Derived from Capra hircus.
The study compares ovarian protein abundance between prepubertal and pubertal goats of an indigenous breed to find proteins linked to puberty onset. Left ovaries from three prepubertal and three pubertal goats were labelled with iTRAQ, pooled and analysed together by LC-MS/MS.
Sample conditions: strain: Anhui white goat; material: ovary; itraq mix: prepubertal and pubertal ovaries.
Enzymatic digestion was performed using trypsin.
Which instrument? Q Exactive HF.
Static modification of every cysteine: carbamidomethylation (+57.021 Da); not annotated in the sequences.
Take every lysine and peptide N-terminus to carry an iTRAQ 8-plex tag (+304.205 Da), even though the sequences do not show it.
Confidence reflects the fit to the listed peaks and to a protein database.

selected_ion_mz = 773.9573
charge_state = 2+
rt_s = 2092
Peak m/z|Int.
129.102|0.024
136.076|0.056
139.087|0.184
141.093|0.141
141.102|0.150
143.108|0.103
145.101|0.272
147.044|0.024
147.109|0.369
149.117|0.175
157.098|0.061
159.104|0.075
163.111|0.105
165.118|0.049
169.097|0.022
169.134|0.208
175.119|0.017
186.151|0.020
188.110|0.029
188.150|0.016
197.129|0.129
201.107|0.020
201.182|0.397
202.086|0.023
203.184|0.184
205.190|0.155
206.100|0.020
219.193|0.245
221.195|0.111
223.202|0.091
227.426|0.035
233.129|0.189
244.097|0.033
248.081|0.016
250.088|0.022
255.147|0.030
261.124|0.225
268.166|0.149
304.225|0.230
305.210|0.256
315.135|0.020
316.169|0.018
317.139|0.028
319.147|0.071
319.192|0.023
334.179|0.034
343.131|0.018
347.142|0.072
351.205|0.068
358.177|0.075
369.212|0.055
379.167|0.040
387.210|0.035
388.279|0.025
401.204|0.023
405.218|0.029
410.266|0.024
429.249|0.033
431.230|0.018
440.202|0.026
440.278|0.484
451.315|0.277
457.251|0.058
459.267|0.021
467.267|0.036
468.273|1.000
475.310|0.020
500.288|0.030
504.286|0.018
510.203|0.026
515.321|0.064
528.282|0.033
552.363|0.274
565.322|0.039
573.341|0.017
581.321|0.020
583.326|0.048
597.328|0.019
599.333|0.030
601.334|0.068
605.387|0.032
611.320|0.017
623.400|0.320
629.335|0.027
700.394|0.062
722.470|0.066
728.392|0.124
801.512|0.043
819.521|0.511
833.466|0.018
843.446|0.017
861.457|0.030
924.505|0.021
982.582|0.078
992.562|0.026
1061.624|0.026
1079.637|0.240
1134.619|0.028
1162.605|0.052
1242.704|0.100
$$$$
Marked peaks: y1 (451.315), y2 (552.363), y3 (623.400), y4 (722.470), y5 (819.521), y5^2 (410.266), y6 (982.582), y7 (1079.637), b1 (468.273), b2 (565.322), b3 (728.392), b5 (924.505), y3-H2O (605.387), y5-H2O (801.512), y7-H2O (1061.624), a1 (440.278), a3 (700.394), internal-PVA (268.166), internal-PYP (358.177), internal-PVAT (369.212), internal-YPVA (431.230), internal-PYPVA (528.282), Imm-Y (136.076), tag ion (305.210)
Putative IDs:
#1 YPYPVATK: 0.99
Calculated monoisotopic mass: 1545.9016 Da
Intensity explained: 43%
Bonds covered: 7 of 7
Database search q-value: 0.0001
Measured neutral mass: 1545.900 Da